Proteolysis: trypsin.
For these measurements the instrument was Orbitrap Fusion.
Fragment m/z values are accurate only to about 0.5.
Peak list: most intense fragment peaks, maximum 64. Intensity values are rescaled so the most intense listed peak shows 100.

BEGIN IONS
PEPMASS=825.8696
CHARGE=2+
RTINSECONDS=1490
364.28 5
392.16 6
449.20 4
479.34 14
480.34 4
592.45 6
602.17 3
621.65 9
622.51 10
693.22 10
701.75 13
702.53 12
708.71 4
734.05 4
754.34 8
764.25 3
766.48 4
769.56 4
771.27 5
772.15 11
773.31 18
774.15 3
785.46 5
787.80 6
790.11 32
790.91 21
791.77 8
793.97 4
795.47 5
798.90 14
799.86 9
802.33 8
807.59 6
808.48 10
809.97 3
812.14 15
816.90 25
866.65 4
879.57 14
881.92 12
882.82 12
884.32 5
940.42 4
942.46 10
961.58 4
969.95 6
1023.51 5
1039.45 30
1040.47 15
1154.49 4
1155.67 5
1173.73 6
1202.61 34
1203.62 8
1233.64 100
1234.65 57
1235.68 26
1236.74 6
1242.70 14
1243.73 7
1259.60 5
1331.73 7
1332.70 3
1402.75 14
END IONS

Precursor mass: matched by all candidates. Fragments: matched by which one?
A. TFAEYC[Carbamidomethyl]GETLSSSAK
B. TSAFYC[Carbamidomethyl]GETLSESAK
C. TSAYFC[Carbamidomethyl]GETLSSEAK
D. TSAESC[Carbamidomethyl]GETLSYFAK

Best fit: A

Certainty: high, 99%
Fragment ions:
- 392.16: y4
- 449.20: b4
- 479.34: y5
- 480.34: y5 13C
- 592.45: y6
- 693.22: y7 or y13-H2O++
- 701.75: y13++
- 754.34: b6-H2O
- 772.15: b6
- 816.90: prec-H2O++
- 879.57: y9
- 940.42: b8-H2O
- 1039.45: y10
- 1040.47: y10 13C
- 1154.49: b10-H2O
- 1202.61: y11
- 1203.62: y11 13C
- 1259.60: b11
- 1331.73: y12
- 1332.70: y12 13C
- 1402.75: y13